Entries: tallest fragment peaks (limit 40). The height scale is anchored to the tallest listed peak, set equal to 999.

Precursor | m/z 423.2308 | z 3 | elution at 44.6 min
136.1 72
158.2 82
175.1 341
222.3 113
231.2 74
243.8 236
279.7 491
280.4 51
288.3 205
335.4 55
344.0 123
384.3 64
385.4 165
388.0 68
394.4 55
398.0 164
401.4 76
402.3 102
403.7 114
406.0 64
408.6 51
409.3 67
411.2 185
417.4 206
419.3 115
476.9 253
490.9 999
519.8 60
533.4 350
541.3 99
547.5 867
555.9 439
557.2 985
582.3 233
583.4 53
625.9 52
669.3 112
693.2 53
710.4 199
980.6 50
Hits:
1. [+229.1629]-GRDQYMIR - 0.99
Modified residues: a TMT 6/10/11-plex tag on the N-terminus; Molecular formula: C51[13C]4H91N16[15N]O15S; Theoretical neutral mass: 1266.6706 Da; Error: -0.0 ppm; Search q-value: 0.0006; From protein: Eukaryotic translation initiation factor 3 subunit B (PAPYR_5684, A0ABQ8UJ95); Position in protein: 152-159; Species: Paratrimastix pyriformis
What each peak is:
| m/z | ion |
|---|---|
| 175.1 | y1 |
| 288.3 | y2 |
| 419.3 | y3 |
| 582.3 | y4 |
| 710.4 | y5 |
| 222.3 | b2++ |
| 279.7 | b3++ |
| 344.0 | b4++ |
| 980.6 | b6 |
| 490.9 | b6++ |
| 547.5 | b7++ |
| 158.2 | y1-NH3 |
| 401.4 | y3-H2O |
| 402.3 | y3-NH3 |
| 541.3 | b3-NH3 |
| 417.4 | precursor-H2O+++ |
| 136.1 | Imm-Y |
| 583.4 | y4 isotope |

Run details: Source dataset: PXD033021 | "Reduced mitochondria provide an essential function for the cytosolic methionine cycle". This one is from Paratrimastix pyriformis. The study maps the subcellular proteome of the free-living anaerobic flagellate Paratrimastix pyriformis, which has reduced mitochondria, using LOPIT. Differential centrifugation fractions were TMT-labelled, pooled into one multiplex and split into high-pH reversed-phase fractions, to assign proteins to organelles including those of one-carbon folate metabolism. Sample details: material: cells; tmt channels: differential centrifugation subcellular fractions (LOPIT). Digestion protease: trypsin. Run on Orbitrap Fusion, fragmented with CID. Low-resolution MS/MS; allow 0.5 m/z on fragment masses.